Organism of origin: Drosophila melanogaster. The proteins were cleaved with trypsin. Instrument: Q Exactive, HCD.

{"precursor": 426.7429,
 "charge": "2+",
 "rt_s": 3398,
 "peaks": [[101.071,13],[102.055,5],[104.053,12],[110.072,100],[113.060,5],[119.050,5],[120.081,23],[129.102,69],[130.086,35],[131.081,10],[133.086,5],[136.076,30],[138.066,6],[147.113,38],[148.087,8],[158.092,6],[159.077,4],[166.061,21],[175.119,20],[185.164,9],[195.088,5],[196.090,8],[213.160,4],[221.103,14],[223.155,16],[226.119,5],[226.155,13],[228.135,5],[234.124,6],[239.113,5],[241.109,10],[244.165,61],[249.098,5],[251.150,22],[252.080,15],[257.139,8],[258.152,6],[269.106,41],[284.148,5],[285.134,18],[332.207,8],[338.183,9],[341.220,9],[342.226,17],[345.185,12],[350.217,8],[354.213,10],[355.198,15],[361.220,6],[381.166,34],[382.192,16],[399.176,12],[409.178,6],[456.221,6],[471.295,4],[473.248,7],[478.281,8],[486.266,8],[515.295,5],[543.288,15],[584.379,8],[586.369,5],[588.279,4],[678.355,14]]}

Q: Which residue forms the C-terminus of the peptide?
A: K, lysine.

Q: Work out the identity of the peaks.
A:
mz,ion
147.113,y(1)
244.165,y(2)
471.295,y(4)
584.379,y(5)
361.220,y(6)^2
269.106,b(2)
382.192,b(3)
129.102,y(1)-18
130.086,y(1)-17
226.155,y(2)-18
354.213,y(3)-18
355.198,y(3)-17
241.109,a(2)
341.220,LVQ internal
350.217,HLV internal
101.071,imm. Q
104.053,imm. M
110.072,imm. H

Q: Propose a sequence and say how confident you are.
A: MHLVQPK 99%

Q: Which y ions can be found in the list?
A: y1, y2, y4, y5 and y6.

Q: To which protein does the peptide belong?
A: 26S proteasome non-ATPase regulatory subunit 4 (Rpn10, P55035), residues 75 to 81.

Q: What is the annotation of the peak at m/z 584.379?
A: The peak at m/z 584.379 is assigned to y(5), which represents the last 5 residues (LVQPK), charge 1+.

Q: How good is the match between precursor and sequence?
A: The expected m/z is 426.7416, making the error +2.9 ppm.